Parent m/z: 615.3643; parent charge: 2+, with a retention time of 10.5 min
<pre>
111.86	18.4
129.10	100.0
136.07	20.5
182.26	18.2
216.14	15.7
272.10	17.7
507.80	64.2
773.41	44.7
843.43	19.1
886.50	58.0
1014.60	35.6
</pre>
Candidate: SKKLEEINLR - 90%
Modified residues: none
Elemental formula: C53H96N16O17
Monoisotopic mass: 1228.7139 Da
Mass error: +0.1 ppm
Bond coverage: 3 of 9
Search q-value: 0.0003
From protein: (2Fe-2S) ferredoxin domain-containing protein (CPZ25_017165, A0A4P9CBI5)
Organism: Eubacterium maltosivorans
Precursor neutral mass: 1228.714 Da
Peak labels: 773.41 is y6, 886.50 is y7, 1014.60 is y8, 507.80 is y8++, 216.14 is b2

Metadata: Origin (species): Eubacterium maltosivorans. Sample details: material: cells; medium: basal medium with 2.5 g/L peptone and 2.5 g/L yeast extract; treatment: carnitine; dose: 20 mM; time: late exponential phase. The protein sample was treated with trypsin for digestion. These are HCD spectra acquired on Orbitrap Exploris 480.